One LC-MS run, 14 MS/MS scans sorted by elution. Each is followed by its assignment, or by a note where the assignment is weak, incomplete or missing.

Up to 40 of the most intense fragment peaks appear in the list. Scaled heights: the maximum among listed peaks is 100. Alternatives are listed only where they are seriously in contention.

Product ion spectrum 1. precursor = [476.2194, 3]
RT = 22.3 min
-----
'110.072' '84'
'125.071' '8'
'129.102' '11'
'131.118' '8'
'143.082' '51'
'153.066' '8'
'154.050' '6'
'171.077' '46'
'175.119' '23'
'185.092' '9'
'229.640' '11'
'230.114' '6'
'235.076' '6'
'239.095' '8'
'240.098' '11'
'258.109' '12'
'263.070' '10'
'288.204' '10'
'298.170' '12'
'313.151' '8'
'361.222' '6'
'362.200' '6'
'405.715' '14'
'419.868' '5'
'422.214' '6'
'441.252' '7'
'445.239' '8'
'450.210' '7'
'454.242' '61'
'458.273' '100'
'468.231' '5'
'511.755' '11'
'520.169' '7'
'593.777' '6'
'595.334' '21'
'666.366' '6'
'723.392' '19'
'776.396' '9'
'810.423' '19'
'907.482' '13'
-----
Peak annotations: y1 175.119 | y3 361.222 | y4 458.273 | y4++ 229.640 | y5 595.334 | y5++ 298.170 | y6 666.366 | y7 723.392 | y7++ 362.200 | y8 810.423 | y8++ 405.715 | y9 907.482 | y9++ 454.242 | y10++ 511.755 | b2 171.077 | b3 258.109 | b5 520.169 | y9-H2O++ 445.239 | b2-H2O 153.066 | b3-H2O 240.098 | a2 143.082 | a3 230.114 | internal-PS 185.092 | internal-SM(ox) 235.076 | internal-M(ox)D 263.070 | internal-PSGA 313.151 | internal-PSGAH 450.210 | immonium H 110.072
Call: (+26)-SGSM(ox)DPSGAHPSVR
Confidence: 0.85
Competing matches: none of these, 0.15
PTMs: an acetaldehyde adduct on the N-terminus and oxidation on M4 | Precursor error: +4.0 ppm | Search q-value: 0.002

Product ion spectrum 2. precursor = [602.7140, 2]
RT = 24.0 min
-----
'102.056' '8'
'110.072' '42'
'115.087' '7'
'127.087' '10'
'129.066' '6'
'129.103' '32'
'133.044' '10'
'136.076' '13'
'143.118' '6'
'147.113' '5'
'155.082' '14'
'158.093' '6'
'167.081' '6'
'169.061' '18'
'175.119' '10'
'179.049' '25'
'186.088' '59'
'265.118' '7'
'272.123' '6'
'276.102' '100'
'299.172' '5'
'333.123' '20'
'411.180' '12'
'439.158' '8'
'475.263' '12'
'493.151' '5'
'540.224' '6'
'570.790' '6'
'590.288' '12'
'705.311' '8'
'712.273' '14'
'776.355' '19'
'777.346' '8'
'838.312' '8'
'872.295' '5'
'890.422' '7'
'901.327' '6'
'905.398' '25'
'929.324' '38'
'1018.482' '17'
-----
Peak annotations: y1 179.049 | y2 276.102 | y3 333.123 | y4 493.151 | b3 411.180 | b4 540.224 | b6 712.273 | b7 872.295 | b8 929.324 | a8 901.327 | internal-GP-CO 127.087 | internal-GP 155.082 | internal-HEGD 439.158 | immonium E 102.056 | immonium H 110.072 | immonium C(cam) 133.044
Call: LC(cam)HEGDC(cam)GPC(cam)
Confidence: 0.99
PTMs: carbamidomethylation on C2, carbamidomethylation on C7 and carbamidomethylation on C10 | Precursor error: +2.3 ppm | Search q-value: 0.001

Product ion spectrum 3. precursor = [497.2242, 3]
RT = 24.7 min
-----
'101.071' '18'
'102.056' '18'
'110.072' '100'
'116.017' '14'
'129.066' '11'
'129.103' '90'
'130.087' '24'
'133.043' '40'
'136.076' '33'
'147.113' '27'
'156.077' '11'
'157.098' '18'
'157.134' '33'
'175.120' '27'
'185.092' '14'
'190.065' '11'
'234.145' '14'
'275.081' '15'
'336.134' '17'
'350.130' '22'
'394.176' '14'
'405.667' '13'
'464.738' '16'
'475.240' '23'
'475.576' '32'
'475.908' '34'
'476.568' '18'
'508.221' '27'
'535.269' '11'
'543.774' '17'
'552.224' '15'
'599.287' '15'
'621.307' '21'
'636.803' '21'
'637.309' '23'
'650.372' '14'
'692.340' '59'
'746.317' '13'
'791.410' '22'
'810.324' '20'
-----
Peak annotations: y1 147.113 | y2 234.145 | y3 394.176 | y4 508.221 | y5 621.307 | y6 692.340 | y7 791.410 | y8++ 464.738 | y10++ 543.774 | y12++ 636.803 | b2 275.081 | b6++ 350.130 | y1-H2O 129.103 | y1-NH3 130.087 | y11-H2O++ 599.287 | a1 190.065 | immonium E 102.056 | immonium H 110.072 | immonium C(cam) 133.043 | y12++ iso1 637.309
Call: (cam)-C(cam)GETGHVAINC(cam)SK
Confidence: 0.90
PTMs: carbamidomethylation on the N-terminus, carbamidomethylation on C1 and carbamidomethylation on C11 | Precursor error: +3.9 ppm | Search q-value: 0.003

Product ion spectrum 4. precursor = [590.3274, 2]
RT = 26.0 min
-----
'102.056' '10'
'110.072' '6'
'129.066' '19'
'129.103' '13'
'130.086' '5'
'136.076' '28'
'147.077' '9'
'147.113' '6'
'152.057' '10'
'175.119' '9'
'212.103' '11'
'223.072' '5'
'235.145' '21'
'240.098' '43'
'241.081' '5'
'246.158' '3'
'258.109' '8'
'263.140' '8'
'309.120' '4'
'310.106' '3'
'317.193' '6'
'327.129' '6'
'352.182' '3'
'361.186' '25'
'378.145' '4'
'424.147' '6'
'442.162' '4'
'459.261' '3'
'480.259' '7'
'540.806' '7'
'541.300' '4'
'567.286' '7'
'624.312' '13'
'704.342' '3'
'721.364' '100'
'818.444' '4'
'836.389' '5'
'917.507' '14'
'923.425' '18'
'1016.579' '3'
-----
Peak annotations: y1 147.113 | y7 818.444 | y8 917.507 | y8++ 459.261 | y9 1016.579 | b2 263.140 | y1-H2O 129.103 | y1-NH3 130.086 | a2 235.145 | immonium E 102.056 | immonium Y 136.076
Call: YVVERPSTTK
Confidence: 0.80
Competing matches: none of these, 0.20

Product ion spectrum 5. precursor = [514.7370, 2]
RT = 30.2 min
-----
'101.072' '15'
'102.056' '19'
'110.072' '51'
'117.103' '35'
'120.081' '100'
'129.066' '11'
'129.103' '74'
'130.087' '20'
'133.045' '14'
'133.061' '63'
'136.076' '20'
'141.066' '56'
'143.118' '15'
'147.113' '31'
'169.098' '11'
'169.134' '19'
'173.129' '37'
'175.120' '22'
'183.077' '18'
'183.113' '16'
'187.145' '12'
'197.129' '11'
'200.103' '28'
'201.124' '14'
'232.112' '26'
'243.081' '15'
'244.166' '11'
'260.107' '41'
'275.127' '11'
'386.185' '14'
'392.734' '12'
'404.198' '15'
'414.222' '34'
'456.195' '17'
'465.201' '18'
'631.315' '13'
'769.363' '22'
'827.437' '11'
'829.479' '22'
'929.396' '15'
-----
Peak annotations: y3 404.198 | y6 769.363 | y7 929.396 | y7++ 465.201 | b2 260.107 | y3-H2O 386.185 | y7-H2O++ 456.195 | a2 232.112 | immonium E 102.056 | immonium H 110.072 | immonium F 120.081 | immonium C(cam) 133.045
Call: VC(cam)VEHHTF
Confidence: 0.35
Competing matches: none of these, 0.65

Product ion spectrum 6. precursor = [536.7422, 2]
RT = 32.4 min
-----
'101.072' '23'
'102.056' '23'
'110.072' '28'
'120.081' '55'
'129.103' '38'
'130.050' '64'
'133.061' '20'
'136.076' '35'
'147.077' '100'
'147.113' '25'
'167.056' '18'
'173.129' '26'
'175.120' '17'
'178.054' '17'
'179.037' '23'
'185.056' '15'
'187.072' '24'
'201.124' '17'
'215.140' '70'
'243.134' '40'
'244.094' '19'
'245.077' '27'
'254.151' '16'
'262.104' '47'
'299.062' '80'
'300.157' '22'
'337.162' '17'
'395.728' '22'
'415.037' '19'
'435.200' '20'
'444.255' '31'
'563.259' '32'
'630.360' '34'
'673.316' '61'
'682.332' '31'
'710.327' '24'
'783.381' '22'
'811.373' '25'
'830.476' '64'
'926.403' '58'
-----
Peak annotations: y1 147.077 | y2 262.104 | b3 435.200 | b4 563.259 | b5 710.327 | b6 811.373 | b7 926.403 | y1-NH3 130.050 | y2-H2O 244.094 | y2-NH3 245.077 | a5 682.332 | a6 783.381 | immonium Q 101.072 | immonium F 120.081 | immonium Y 136.076
Call: YRDQFTDQ
Confidence: 0.99
PTMs: none | Precursor error: +7.2 ppm | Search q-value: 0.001

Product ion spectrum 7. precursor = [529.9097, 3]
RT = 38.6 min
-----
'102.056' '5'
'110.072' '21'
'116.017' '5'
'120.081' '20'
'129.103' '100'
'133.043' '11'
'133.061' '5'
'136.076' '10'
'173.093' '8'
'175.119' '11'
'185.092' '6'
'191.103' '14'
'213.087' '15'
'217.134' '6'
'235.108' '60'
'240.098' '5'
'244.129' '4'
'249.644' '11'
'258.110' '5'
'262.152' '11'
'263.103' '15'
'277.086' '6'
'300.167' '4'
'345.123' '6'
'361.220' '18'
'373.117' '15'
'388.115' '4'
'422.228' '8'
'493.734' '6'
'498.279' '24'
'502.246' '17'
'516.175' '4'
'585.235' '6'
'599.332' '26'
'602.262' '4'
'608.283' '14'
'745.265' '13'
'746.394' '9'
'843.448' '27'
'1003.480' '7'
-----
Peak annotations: y1 175.119 | y2 262.152 | y3 361.220 | y4 498.279 | y4++ 249.644 | y5 599.332 | y5++ 300.167 | y6 746.394 | y7 843.448 | y7++ 422.228 | y8 1003.480 | y8++ 502.246 | y10++ 608.283 | b5 585.235 | b6 745.265 | y8-NH3++ 493.734 | a1 116.017 | internal-PD-CO 185.092 | internal-PD 213.087 | internal-PDC(cam) 373.117 | immonium H 110.072 | immonium F 120.081 | immonium C(cam) 133.043
Call: C(pyrocam)TKPDC(cam)PFTHVSR
Confidence: 0.70
Competing matches: none of these, 0.30

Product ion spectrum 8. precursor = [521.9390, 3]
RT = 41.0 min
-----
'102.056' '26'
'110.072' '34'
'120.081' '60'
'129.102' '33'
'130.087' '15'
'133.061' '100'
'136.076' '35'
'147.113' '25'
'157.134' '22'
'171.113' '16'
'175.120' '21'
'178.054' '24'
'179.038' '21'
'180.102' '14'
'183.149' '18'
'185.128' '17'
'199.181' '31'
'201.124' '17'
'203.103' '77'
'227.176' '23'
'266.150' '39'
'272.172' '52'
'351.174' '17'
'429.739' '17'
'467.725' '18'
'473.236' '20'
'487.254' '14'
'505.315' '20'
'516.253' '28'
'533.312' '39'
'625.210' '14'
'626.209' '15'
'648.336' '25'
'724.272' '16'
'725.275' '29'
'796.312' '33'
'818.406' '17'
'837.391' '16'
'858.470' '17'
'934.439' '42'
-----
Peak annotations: y1 175.120 | y7 837.391 | y8 934.439 | y8++ 467.725 | y9++ 516.253 | b6 533.312 | a6 505.315
Call: PVAPPAPPSSSQLC(cam)R
Confidence: 0.80
Competing matches: none of these, 0.20

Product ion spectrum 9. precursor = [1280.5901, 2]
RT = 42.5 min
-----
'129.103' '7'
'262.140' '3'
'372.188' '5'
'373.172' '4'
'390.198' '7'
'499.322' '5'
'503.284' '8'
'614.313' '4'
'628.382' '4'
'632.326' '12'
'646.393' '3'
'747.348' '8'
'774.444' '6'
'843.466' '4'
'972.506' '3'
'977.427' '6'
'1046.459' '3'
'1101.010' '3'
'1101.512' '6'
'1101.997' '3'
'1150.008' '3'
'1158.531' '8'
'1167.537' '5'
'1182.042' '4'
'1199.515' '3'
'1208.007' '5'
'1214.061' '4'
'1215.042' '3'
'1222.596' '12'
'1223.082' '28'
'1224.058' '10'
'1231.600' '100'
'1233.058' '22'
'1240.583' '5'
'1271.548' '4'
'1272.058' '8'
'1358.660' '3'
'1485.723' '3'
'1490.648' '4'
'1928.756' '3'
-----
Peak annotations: y2 262.140 | y3 390.198 | y4 503.284 | y5 632.326 | y6 747.348 | y8 977.427 | y12 1490.648 | b4 499.322 | b5 646.393 | b6 774.444 | b9 1199.515 | b18++ 1150.008 | y1-H2O 129.103 | y3-H2O 372.188 | y3-NH3 373.172 | y5-H2O 614.313 | y17-H3PO4++ 1046.459 | y19-H3PO4++ 1167.537 | y19-NH3++ 1208.007 | b5-H2O 628.382 | b7-H3PO4 843.466 | b8-H3PO4 972.506 | b12-H3PO4 1485.723 | b18-H3PO4++ 1101.010 | b19-H3PO4++ 1158.531 | precursor-H3PO4++ 1231.600 | precursor-H2O++ 1271.548 | precursor-NH3++ 1272.058 | b18-H3PO4++ iso1 1101.512
Call: KIEKFQS(ph)EEQQQTEDELQDK
Confidence: 0.98
PTMs: phosphorylation on S7 | Precursor error: +10.9 ppm

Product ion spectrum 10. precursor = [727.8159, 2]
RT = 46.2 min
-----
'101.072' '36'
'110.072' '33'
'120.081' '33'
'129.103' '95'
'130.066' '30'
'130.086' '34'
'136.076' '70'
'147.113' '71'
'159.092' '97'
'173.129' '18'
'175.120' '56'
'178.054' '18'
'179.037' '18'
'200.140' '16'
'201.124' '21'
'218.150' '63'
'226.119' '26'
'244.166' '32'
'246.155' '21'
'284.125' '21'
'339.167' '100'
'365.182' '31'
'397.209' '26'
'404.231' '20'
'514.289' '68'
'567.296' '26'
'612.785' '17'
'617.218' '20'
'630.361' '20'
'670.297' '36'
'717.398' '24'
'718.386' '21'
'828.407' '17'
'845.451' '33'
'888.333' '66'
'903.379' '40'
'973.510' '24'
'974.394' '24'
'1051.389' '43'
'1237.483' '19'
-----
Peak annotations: y1 147.113 | y2 218.150 | y3 404.231 | y4 567.296 | y10++ 612.785 | y11++ 670.297 | b5 617.218 | b8 888.333 | b9 1051.389 | b10 1237.483 | y1-H2O 129.103 | y1-NH3 130.086 | y2-H2O 200.140 | y2-NH3 201.124 | immonium Y 136.076 | immonium W 159.092
Call: DDRDDGVDYWAK
Confidence: 0.99
PTMs: none | Precursor error: +4.3 ppm | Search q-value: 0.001

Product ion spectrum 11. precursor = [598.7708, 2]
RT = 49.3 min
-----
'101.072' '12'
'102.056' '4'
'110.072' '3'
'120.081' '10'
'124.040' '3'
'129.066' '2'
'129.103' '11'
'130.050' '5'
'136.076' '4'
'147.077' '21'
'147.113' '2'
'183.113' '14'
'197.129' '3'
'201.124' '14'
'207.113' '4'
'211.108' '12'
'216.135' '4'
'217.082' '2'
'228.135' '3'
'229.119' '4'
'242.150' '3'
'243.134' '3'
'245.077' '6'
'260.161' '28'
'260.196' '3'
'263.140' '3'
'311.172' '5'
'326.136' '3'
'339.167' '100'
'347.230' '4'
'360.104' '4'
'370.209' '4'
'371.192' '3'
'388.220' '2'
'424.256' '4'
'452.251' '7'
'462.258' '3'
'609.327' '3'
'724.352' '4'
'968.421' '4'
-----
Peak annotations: y2 260.196 | y3 347.230 | y4 462.258 | y5 609.327 | y6 724.352 | y8 968.421 | b2 229.119 | b2-H2O 211.108 | b3-H2O 326.136 | a1 102.056 | a2 201.124 | internal-DED 360.104 | immonium F 120.081
Call: EVDEDFDSKL
Confidence: 0.98
PTMs: none | Precursor error: +2.2 ppm | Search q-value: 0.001

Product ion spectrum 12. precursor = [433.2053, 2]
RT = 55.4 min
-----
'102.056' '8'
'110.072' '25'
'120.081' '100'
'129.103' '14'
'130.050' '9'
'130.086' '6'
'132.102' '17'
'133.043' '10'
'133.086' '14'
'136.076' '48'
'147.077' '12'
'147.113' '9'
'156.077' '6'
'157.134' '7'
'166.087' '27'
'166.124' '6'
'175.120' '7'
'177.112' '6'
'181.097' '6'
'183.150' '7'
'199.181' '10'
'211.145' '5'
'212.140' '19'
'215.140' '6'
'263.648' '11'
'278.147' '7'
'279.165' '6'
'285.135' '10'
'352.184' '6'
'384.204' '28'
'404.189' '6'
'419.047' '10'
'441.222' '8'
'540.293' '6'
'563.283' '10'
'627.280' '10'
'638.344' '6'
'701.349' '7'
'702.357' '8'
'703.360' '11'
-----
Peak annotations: y1 166.087 | b3 384.204 | b5 540.293 | internal-FHVG 441.222 | immonium H 110.072 | immonium F 120.081 | immonium C(cam) 133.043
Call: VFHVGC(cam)F
Confidence: 0.50
Competing matches: none of these, 0.50

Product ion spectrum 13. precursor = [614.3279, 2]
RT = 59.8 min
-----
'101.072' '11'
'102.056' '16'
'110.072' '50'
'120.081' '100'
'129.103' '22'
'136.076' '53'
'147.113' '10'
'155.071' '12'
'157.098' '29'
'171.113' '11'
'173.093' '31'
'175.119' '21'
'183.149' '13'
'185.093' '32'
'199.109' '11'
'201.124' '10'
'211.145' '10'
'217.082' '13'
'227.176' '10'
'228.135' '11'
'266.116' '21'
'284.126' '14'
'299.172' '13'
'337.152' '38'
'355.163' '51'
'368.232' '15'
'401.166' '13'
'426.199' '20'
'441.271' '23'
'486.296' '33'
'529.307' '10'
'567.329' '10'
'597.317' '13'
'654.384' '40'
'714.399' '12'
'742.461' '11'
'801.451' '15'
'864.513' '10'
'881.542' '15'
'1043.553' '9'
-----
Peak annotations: y3 368.232 | y5 567.329 | y6 714.399 | y9 1043.553 | b2 185.093 | b4 401.166 | a2 157.098 | immonium Q 101.072 | immonium E 102.056 | immonium H 110.072 | immonium F 120.081
Call: SPSELFAQHIV
Confidence: 0.75
Competing matches: none of these, 0.25

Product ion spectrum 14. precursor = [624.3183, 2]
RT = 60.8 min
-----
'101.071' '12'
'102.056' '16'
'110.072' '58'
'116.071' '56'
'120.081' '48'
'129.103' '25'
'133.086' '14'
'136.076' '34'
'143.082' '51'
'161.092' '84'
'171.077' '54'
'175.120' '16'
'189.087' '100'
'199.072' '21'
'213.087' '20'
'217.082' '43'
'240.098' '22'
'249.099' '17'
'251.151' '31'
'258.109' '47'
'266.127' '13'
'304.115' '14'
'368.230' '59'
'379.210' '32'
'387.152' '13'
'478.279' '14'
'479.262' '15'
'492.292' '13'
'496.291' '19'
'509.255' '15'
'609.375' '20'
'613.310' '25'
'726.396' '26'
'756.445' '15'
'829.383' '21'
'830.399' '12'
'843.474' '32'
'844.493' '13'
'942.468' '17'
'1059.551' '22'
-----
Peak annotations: y3 368.230 | y4 496.291 | y5 609.375 | y6 756.445 | y7 843.474 | y9 1059.551 | b2 189.087 | y4-H2O 478.279 | y4-NH3 479.262 | b2-H2O 171.077 | b3-H2O 258.109 | b4-H2O 387.152 | a2 161.092 | internal-SE-H2O 199.072 | internal-SE 217.082 | internal-HI 251.151 | internal-QH 266.127 | internal-SES 304.115 | internal-IQH 379.210 | internal-IQHI 492.292 | immonium Q 101.071 | immonium E 102.056 | immonium H 110.072 | immonium F 120.081
Call: STSESFIQHIV
Confidence: 0.99
PTMs: none | Precursor error: +2.1 ppm | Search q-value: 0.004

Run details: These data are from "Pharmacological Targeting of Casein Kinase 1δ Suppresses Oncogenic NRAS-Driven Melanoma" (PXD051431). The sample is from Homo sapiens. The study asks how oncogenic NRAS Q61 mutants are stabilised in melanoma and identifies CK1δ and the deubiquitinase USP46 as regulators. Tandem affinity purification coupled to mass spectrometry was used to find interactors of FLAG-S-tagged NRAS Q61R and USP46, compared with an empty vector control, in melanoma cells. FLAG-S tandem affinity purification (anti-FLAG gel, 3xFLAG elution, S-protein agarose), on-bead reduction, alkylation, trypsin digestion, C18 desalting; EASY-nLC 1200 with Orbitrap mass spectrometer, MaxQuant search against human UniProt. Recorded for this sample: strain: SK-MEL-103; material: cells; treatment: bait: empty vector (FLAG-S); extract: tandem affinity purification (anti-FLAG then S-protein). Enzyme used for proteolysis: trypsin. Setup: Q Exactive, HCD.